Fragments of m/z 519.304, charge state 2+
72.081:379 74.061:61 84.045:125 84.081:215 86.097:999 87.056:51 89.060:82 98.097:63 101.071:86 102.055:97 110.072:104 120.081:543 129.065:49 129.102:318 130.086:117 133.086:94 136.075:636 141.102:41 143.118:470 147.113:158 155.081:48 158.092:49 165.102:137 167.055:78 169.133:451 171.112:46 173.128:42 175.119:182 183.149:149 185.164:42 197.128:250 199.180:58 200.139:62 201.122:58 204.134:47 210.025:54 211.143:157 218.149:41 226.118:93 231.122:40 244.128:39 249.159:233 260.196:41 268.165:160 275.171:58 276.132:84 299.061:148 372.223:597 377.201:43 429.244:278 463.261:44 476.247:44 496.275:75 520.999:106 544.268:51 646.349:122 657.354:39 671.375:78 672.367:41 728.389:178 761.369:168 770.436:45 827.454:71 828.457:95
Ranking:
1. LPVALD[+57.0215]PGAK (more likely than not)
Observed mass: 1036.593 Da
Labelled peaks:
72.081 379 imm. V
74.061 61 ?
84.045 125 ?
84.081 215 imm. K-NH3
86.097 999 imm. L/I
87.056 51 ?
89.060 82 ?
98.097 63 ?
101.071 86 ?
102.055 97 ?
110.072 104 ?
120.081 543 ?
129.065 49 ?
129.102 318 y1-H2O
130.086 117 y1-NH3
133.086 94 ?
136.075 636 ?
141.102 41 ?
143.118 470 ?
147.113 158 y1
155.081 48 ?
158.092 49 ?
165.102 137 ?
167.055 78 ?
169.133 451 ?
171.112 46 ?
173.128 42 ?
175.119 182 ?
183.149 149 a2
185.164 42 ?
197.128 250 ?
199.180 58 ?
200.139 62 y2-H2O
201.122 58 y2-NH3
204.134 47 ?
210.025 54 ?
211.143 157 b2
218.149 41 y2
226.118 93 internal PGA
231.122 40 ?
244.128 39 ?
249.159 233 ?
260.196 41 ?
268.165 160 internal PVA
275.171 58 y3
276.132 84 ?
299.061 148 ?
372.223 597 y4
377.201 43 ?
429.244 278 ?
463.261 44 ?
476.247 44 ?
496.275 75 ?
520.999 106 ?
544.268 51 y5
646.349 122 ?
657.354 39 y6
671.375 78 ?
672.367 41 ?
728.389 178 y7
761.369 168 ?
770.436 45 ?
827.454 71 y8
828.457 95 ?

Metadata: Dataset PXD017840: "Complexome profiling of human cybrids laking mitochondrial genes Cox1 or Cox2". The biological material was derived from Homo sapiens. Sample conditions: run type: fraction series; strain: 143B osteosarcoma-derived cybrid; genotype: lacking mitochondrial MT-CO1 (Cox1); extract: blue-native gel slice, in-gel tryptic digest; fraction: 37. The protease here was trypsin. Peptides were fragmented with HCD and the spectra were recorded on Q Exactive.